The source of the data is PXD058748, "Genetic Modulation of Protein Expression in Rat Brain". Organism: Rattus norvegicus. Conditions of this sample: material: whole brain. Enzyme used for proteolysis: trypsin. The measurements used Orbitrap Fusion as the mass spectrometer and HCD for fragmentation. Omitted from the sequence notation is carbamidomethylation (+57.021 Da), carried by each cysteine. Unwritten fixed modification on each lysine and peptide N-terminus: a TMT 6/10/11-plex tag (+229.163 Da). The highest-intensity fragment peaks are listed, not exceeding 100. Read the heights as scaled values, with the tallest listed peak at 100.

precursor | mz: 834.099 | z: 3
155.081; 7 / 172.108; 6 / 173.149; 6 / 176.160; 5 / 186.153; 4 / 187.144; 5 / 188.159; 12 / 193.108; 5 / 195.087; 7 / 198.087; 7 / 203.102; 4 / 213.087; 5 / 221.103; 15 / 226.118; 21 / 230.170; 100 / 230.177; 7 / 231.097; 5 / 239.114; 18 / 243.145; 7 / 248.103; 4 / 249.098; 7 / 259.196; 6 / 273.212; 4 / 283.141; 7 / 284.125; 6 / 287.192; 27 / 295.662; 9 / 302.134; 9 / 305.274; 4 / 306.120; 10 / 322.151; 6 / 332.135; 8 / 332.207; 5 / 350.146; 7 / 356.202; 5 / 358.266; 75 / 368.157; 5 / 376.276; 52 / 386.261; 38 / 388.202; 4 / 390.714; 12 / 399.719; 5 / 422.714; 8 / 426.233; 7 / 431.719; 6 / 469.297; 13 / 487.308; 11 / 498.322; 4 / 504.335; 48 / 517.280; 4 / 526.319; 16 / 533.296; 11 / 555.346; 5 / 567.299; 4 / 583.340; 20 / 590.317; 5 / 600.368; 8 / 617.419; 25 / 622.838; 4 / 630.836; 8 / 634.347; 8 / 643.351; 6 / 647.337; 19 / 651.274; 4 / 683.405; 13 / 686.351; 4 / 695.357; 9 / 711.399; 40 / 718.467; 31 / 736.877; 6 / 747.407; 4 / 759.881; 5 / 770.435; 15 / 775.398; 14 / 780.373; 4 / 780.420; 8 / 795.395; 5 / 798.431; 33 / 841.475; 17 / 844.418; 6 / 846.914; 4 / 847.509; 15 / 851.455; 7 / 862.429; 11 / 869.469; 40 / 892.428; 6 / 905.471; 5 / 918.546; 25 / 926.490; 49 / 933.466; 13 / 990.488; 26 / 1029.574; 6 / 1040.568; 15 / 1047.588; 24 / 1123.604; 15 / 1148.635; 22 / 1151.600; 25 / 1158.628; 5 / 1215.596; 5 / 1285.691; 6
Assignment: GVM[Oxidation]GGQSAGPQHTEAETIQK
Posterior probability: 0.99
Close rivals: none close
Modified residues: oxidation on M3
Chemical formula: C99[13C]8H176N28[15N]2O36S
Calculated monoisotopic mass: 2499.2793 Da
Explained intensity: 69%
Bond coverage: 18 of 19
Protein's organism: Rattus norvegicus
Measured neutral mass: 2499.275 Da
Marked peaks:
* 226.118 = AGP internal
* 230.170 = whole tag
* 259.196 = a1
* 283.141 = GPQ internal
* 284.125 = TEA-H2O internal
* 287.192 = b1
* 302.134 = TEA internal
* 350.146 = HTE-H2O internal
* 358.266 = a2
* 368.157 = HTE internal
* 376.276 = y1
* 386.261 = b2
* 469.297 = b3-CH4SO
* 487.308 = y2-NH3
* 504.335 = y2
* 526.319 = b4-CH4SO
* 533.296 = b3
* 583.340 = b5-CH4SO
* 590.317 = b4
* 617.419 = y3
* 634.347 = y9-H2O++
* 643.351 = y9++
* 647.337 = b5
* 711.399 = b6-CH4SO
* 718.467 = y4
* 747.407 = a6
* 775.398 = b6
* 798.431 = b7-CH4SO
* 844.418 = b7-H2O
* 847.509 = y5
* 862.429 = b7
* 869.469 = b8-CH4SO
* 905.471 = a8
* 918.546 = y6
* 926.490 = b9-CH4SO
* 933.466 = b8
* 990.488 = b9
* 1029.574 = y7-H2O
* 1047.588 = y7
* 1148.635 = y8
* 1151.600 = b11-CH4SO
* 1215.596 = b11
* 1285.691 = y9